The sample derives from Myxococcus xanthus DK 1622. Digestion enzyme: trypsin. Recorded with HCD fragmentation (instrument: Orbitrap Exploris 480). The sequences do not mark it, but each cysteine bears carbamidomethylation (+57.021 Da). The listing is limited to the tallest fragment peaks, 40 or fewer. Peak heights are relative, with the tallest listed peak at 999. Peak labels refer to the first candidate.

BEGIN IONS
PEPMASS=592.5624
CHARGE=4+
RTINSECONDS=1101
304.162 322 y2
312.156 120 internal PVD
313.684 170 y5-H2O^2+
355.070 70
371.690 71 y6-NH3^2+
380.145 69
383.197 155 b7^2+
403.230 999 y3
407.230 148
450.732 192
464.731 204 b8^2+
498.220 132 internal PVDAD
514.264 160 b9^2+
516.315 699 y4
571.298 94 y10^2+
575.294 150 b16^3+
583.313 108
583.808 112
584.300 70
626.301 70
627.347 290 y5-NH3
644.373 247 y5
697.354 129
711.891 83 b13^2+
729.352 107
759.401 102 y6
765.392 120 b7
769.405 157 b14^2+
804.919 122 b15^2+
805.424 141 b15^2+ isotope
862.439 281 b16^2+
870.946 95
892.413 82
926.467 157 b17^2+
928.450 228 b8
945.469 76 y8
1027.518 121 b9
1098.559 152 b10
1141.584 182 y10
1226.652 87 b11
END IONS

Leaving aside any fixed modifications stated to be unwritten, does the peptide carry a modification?
No, there is none to report.

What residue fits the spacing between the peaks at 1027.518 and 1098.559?
Measured gap 71.041 versus residue mass 71.037: a match to alanine (A).

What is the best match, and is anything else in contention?
* LKAHADEYVAKPVDADQLVER 0.99

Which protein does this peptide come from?
Response regulator FrzS (frzS, Q1D4U9), residues 95 to 115.

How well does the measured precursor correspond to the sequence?
The expected m/z is 592.5630, making the error -1.1 ppm.

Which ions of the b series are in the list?
b7, b8, b9, b10, b11, b13, b14, b15, b16 and b17.